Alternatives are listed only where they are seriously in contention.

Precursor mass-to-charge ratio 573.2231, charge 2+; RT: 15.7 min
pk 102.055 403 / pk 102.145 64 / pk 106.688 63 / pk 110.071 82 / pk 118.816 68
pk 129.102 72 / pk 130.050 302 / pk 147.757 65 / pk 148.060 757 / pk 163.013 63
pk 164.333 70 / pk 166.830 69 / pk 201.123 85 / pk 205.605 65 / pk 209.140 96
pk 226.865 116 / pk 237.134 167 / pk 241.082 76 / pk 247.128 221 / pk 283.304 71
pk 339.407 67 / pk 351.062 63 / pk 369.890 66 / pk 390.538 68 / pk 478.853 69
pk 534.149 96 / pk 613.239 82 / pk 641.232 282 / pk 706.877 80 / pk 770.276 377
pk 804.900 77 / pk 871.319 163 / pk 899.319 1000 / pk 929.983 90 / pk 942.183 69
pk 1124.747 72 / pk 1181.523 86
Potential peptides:
1. HVC(+57.02)DEEEVE (confidence 0.99)
Modifications: carbamidomethylation on C3
Error: -2.3 ppm
Bond coverage: 5 of 8
Protein: Electrogenic sodium bicarbonate cotransporter 1 (SLC4A4, Q4U116)
Position in protein: 16-24
Precursor neutral mass: 1144.432 Da
Cleavage: one end was not made by the enzyme
Order not fixed by the main ion series: H1-V2, C3-E5
Marked peaks: 148.060: y1; 247.128: y2; 237.134: b2; 641.232: b5; 770.276: b6; 899.319: b7; 130.050: y1-H2O; 209.140: a2; 613.239: a5; 871.319: a7; 534.149: C(+57.02)DEE internal; 102.055: imm. E; 110.071: imm. H

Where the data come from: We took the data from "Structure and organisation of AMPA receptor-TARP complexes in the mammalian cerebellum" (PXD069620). The biological source of the sample is Sus scrofa domesticus. The protease used was trypsin. Instrument: Q Exactive Plus; fragmentation: HCD.